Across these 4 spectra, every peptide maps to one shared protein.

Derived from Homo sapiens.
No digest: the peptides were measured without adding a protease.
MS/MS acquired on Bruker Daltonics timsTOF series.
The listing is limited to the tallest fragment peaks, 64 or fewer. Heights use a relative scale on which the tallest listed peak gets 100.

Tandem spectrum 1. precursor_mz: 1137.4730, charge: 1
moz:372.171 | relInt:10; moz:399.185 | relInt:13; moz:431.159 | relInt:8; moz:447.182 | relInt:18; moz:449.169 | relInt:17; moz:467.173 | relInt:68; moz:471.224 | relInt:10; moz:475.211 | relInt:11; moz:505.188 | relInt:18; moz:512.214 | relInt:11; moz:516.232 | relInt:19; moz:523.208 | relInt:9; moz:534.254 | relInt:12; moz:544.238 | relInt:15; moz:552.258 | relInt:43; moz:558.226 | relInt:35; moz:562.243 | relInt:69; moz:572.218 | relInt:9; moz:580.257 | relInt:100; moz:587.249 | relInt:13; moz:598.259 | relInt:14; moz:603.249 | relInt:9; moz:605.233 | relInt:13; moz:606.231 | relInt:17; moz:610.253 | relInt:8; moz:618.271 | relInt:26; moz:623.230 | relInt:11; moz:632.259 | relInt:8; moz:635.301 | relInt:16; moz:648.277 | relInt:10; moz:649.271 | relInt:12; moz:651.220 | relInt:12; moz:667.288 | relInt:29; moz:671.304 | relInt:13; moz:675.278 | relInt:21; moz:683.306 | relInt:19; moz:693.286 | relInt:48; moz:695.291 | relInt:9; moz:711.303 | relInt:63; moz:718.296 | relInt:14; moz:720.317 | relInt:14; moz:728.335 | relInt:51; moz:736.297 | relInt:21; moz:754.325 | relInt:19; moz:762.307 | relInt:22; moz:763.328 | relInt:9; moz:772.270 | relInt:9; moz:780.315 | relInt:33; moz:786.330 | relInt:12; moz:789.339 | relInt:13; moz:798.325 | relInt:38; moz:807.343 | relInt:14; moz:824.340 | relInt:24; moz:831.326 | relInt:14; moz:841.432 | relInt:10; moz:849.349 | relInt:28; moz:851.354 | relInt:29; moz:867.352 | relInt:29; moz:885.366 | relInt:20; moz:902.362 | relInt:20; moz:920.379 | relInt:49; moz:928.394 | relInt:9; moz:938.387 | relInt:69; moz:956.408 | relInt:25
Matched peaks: 558.226 y5, 671.304 y6 +L, 786.330 y7 +D, 467.173 b4, 580.257 b5 +L, 711.303 b6 +M, 798.325 b7 +S, 885.366 b8 +S, 956.408 b9 +A, 562.243 b5-H2O, 693.286 b6-H2O, 780.315 b7-H2O, 867.352 b8-H2O, 938.387 b9-H2O, 552.258 a5, 683.306 a6, 928.394 a9, 447.182 int DLMS
Putative peptide: STYDLMSSAY - 99%
Looks chimeric with: EEIVQEIDY (1+), giving 372.171 b3, 667.288 y5, 728.335 b6, 841.432 b7

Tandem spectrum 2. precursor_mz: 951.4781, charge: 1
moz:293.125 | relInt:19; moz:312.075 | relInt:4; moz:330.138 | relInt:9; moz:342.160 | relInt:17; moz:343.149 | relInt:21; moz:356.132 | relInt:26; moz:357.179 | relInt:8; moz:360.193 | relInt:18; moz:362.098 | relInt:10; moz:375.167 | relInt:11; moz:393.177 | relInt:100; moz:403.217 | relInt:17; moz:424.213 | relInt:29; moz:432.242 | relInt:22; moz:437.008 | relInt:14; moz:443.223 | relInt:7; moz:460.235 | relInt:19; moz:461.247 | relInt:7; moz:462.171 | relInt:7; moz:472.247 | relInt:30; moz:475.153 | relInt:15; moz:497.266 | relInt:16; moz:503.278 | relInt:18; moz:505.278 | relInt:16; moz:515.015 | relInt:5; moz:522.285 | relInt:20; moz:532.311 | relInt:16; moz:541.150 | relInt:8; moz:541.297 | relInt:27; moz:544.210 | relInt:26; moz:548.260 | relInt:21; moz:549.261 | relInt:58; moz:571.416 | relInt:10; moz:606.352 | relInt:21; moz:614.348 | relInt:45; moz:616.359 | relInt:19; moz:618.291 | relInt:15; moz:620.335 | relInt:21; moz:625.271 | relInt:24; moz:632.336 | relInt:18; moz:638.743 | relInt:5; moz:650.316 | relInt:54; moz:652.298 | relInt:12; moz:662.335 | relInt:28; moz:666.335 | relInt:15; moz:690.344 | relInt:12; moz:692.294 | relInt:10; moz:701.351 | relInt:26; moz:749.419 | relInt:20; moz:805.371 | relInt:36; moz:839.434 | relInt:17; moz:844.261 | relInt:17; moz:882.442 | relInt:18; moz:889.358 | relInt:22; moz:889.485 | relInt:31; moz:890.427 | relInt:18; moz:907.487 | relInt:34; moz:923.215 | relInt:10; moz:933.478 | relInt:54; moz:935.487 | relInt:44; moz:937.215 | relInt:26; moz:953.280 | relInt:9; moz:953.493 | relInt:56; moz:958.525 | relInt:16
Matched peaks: 393.177 y3 +MDK, 549.261 y5 +GV, 650.316 y6 +T, 403.217 b4, 460.235 b5 +G, 690.344 b7 +VM, 805.371 b8 +D, 375.167 y3-H2O, 541.297 b6-H2O, 432.242 a5, 933.478 parent-H2O
Putative peptide: STITGVMDK - 99%

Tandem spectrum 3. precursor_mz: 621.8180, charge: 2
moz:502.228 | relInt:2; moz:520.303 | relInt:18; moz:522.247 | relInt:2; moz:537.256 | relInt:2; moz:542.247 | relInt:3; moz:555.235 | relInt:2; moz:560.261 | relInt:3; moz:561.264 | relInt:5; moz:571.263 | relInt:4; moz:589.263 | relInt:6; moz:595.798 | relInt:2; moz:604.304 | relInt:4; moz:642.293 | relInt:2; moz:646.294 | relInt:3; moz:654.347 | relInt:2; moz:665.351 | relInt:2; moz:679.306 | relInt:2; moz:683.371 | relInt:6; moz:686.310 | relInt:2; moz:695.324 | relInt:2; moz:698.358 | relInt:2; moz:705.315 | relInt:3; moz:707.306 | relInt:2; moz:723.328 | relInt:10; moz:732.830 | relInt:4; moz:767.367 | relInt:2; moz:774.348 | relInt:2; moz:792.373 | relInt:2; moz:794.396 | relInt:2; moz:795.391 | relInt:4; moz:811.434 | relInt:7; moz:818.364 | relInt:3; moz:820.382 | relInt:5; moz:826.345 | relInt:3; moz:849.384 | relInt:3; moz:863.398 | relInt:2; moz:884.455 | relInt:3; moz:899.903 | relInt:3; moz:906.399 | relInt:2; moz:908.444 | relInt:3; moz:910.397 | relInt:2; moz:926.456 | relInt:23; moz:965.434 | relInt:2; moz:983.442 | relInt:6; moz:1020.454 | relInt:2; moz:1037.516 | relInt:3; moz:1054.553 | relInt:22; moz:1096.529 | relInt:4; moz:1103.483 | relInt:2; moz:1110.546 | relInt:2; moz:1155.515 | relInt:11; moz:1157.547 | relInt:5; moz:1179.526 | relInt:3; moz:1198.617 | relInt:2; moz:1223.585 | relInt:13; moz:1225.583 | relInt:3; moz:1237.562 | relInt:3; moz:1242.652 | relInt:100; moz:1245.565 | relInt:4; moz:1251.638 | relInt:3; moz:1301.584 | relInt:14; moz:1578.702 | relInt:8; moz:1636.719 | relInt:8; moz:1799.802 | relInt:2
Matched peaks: 520.303 y4, 683.371 y5 +Y, 811.434 y6 +Q, 926.456 y7 +D, 1054.553 y8 +K, 560.261 b5, 723.328 b6 +Y, 820.382 b7 +P, 983.442 b8 +Y, 1096.529 b9 +L, 794.396 y6-NH3, 908.444 y7-H2O, 1037.516 y8-NH3, 542.247 b5-H2O, 705.315 b6-H2O, 965.434 b8-H2O, 695.324 a6
Putative peptide: STKDQYPYLK - 99%

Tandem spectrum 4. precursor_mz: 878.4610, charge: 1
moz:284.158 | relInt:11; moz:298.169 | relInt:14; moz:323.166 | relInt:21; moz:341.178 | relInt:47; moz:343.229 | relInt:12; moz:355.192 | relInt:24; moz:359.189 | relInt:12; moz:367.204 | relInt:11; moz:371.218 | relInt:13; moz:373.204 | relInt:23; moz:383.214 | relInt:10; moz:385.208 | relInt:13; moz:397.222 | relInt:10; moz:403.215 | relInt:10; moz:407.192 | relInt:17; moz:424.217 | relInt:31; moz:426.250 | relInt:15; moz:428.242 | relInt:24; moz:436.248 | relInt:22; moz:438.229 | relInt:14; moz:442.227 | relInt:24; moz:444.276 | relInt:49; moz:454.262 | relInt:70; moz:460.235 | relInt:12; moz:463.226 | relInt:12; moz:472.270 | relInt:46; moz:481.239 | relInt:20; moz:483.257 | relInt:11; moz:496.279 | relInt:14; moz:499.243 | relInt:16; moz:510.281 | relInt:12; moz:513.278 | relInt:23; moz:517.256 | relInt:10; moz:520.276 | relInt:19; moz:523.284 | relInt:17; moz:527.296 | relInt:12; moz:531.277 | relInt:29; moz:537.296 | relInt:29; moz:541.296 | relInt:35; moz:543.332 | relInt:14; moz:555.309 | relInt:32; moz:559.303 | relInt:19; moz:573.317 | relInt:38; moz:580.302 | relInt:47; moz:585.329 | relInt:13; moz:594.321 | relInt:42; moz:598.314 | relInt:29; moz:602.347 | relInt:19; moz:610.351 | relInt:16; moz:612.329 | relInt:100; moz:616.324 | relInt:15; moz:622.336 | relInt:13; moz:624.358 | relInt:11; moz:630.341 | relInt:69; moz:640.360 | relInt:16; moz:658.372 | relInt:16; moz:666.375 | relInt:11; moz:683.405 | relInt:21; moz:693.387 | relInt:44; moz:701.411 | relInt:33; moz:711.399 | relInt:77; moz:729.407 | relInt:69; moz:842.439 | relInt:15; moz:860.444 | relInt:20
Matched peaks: 407.192 y4, 520.276 y5 +I, 359.189 b4, 472.270 b5 +I, 573.317 b6 +T, 630.341 b7 +G, 729.407 b8 +V, 341.178 b4-H2O, 454.262 b5-H2O, 555.309 b6-H2O, 612.329 b7-H2O, 711.399 b8-H2O, 444.276 a5, 602.347 a7, 701.411 a8, 860.444 parent-H2O, 373.204 int ASTI, 403.215 int STIT
Putative peptide: VASTITGVM - 85%; or TKELGTVM - 15%
The evidence is split between these peptides.

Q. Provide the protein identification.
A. Perilipin-2 (PLIN2, Q99541).

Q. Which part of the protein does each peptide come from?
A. STYDLMSSAY (24-33), STKDQYPYLK (35-44), VASTITGVM (130-138), STITGVMDK (132-140).

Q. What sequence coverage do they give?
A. 7% of the protein: 31 of 437 residues.